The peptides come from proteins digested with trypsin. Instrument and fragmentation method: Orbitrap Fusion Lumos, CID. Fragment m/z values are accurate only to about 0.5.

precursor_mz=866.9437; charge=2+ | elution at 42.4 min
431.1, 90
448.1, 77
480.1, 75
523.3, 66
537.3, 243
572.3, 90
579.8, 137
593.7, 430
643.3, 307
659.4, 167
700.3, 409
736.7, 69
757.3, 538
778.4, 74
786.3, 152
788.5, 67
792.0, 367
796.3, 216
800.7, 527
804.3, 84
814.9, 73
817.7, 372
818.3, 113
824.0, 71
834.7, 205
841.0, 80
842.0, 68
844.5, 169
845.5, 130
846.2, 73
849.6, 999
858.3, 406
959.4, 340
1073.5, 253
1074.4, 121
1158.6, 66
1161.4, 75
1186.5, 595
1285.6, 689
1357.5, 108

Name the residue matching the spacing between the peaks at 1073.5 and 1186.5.
The gap is 113.0, which matches leucine or isoleucine (L/I), residue mass 113.1.

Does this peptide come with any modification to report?
Yes (a TMT 6/10/11-plex tag on the N-terminus).

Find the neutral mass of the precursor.
A neutral mass of 1731.873 Da follows from (m/z − 1.00728) × 2.

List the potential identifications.
(+229.16)-GATLSHYNIVNNSN [high]

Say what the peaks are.
y(4)-NH3 or a(3) 431.1 | y(4) 448.1 | b(7)++ 480.1 | b(8)++ 537.3 | b(4) 572.3 | b(9)++ 593.7 | b(10)++ or y(6)-NH3 643.3 | b(5) 659.4 | b(11)++ 700.3 | b(12)++ or y(7)-NH3 757.3 | b(6)-H2O 778.4 | b(6) 796.3 | prec-H2O++ 858.3 | b(7) 959.4 | b(8) 1073.5 | y(9) 1074.4 | a(9) 1158.6 | y(10) 1161.4 | b(9) 1186.5 | b(10) 1285.6 | y(12)-H2O 1357.5

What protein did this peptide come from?
Medium-chain acyl-CoA ligase ACSF2, mitochondrial (ACSF2, A0A8D1GYE4), residues 398 to 411; the same sequence is also encoded elsewhere (other genes: 30).

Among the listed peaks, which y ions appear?
y4, y9 and y10.